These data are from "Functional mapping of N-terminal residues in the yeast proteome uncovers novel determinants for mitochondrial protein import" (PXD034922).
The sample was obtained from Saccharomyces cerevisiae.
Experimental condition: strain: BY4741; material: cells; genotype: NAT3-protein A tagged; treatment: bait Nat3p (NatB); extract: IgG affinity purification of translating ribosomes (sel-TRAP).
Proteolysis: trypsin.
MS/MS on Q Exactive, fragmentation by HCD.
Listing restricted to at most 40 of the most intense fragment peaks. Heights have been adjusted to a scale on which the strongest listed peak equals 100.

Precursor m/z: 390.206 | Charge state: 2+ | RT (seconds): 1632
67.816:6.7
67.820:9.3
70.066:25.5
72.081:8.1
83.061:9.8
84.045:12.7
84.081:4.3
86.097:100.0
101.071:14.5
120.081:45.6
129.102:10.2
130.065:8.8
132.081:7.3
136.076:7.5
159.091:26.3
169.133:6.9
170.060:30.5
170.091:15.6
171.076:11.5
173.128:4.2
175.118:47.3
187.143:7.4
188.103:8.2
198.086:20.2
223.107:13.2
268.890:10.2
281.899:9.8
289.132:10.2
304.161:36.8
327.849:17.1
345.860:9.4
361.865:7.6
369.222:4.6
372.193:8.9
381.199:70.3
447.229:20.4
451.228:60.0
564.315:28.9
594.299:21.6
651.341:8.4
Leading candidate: AGSLEFR
Match confidence: 95%
Alternative assignments: none
Modifications: none
Formula: C34H54N10O11
Monoisotopic mass: 778.3974 Da
Share of listed intensity explained: 53%
Backbone bonds with an ion: 4 of 6
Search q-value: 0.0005
Protein match: Respiration factor (RSF2, A6ZQ83)
Location: 301-307
Order taken from the database: A1-G2, E5-F6
Identified fragments: immonium L/I = 86.10, parent-H2O(2+) = 381.20, y3 = 451.23, y1 = 175.12, immonium F = 120.08, y4 = 564.32, b3-H2O = 198.09, a2 = 101.07, immonium E-H2O = 84.05, y5 = 651.34, a3 = 188.10